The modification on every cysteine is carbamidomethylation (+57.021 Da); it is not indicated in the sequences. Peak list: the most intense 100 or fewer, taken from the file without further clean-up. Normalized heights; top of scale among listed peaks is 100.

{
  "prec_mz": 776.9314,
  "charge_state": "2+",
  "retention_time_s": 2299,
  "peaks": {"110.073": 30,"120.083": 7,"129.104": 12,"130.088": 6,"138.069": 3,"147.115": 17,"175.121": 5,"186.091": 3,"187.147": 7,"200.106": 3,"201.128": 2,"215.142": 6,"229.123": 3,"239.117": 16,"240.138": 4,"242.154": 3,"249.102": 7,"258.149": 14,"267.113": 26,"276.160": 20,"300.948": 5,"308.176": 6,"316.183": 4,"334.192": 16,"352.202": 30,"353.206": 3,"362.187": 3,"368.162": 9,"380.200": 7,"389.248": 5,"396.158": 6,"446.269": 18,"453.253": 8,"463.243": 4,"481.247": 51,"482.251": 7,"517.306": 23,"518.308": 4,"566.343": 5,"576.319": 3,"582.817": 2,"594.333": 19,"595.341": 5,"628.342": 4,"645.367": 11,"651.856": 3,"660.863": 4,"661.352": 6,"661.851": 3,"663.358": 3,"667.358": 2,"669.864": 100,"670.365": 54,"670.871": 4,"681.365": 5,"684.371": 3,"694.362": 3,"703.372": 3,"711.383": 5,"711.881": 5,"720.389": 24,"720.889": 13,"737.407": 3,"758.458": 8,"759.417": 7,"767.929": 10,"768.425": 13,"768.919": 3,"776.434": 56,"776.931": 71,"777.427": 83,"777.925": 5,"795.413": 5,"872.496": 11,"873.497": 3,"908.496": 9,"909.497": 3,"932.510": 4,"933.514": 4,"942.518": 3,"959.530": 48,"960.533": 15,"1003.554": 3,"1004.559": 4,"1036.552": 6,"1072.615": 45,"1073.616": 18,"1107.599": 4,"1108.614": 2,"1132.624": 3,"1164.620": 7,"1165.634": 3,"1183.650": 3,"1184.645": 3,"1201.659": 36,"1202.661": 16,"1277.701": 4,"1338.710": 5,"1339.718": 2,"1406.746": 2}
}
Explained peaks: imm H 110.073 | y1-H2O 129.104 | y1-NH3 130.088 | y1 147.115 | a2 187.147 | internal QA 200.106 | internal IS 201.128 | b2 215.142 | internal TH 239.117 | internal LQ 242.154 | internal HE-H2O 249.102 | y2-H2O 258.149 | internal HE 267.113 | y2 276.160 | b3-H2O 334.192 | b3 352.202 | b3 isotope 353.206 | internal HEI-H2O 362.187 | internal THE 368.162 | internal HEI 380.200 | y3 389.248 | y4 446.269 | a4 453.253 | b4 481.247 | b4 isotope 482.251 | y5 517.306 | y5 isotope 518.308 | b5-H2O 576.319 | b11 2+ 582.817 | b5 594.333 | b5 isotope 595.341 | y6-NH3 628.342 | y6 645.367 | y12-H2O 2+ 660.863 | y12-NH3 2+ 661.352 | y12-NH3 2+ isotope 661.851 | b6-H2O 663.358 | y12 2+ 669.864 | y12 2+ isotope 670.365 | y12 2+ 2nd isotope 670.871 | b6 681.365 | y13-H2O 2+ 711.383 | y13-H2O 2+ isotope 711.881 | y13 2+ 720.389 | y13 2+ isotope 720.889 | y7 758.458 | parent-H2O 2+ 767.929 | parent-NH3 2+ 768.425 | parent 2+ 776.931 | parent 2+ isotope 777.427 | parent 2+ 2nd isotope 777.925 | b7 795.413 | y8 872.496 | y8 isotope 873.497 | b8 908.496 | b8 isotope 909.497 | y9 959.530 | y9 isotope 960.533 | b9 1036.552 | y10 1072.615 | y10 isotope 1073.616 | b10 1107.599 | b11 1164.620 | y11-H2O 1183.650 | y11-H2O isotope 1184.645 | y11 1201.659 | y11 isotope 1202.661 | b12 1277.701 | y12 1338.710 | y12 isotope 1339.718 | b13 1406.746
Best hit: ITHEISNLQAGIEK
Est. probability: 0.99
Alternatives: none
Mods: none
Chemical formula: C67H113N19O23
Calculated mass: 1551.8257 Da
Mass error: +14.5 ppm
Bond coverage: 13 of 13
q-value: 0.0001
From protein: HTH cro/C1-type domain-containing protein (BTBSAS_10123, A0A1D2LX34)
Residues: 71-84
Organism: Brochothrix thermosphacta
Residues the ladder does not order: none

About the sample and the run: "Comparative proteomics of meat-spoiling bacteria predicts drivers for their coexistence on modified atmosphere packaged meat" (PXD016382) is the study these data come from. Conditions of this sample: material: bacterial cells; medium: meat simulation medium; time: exponential growth phase. Protein digestion was performed with trypsin. The peptide ions were fragmented by HCD; the mass spectrometer was Q Exactive HF-X.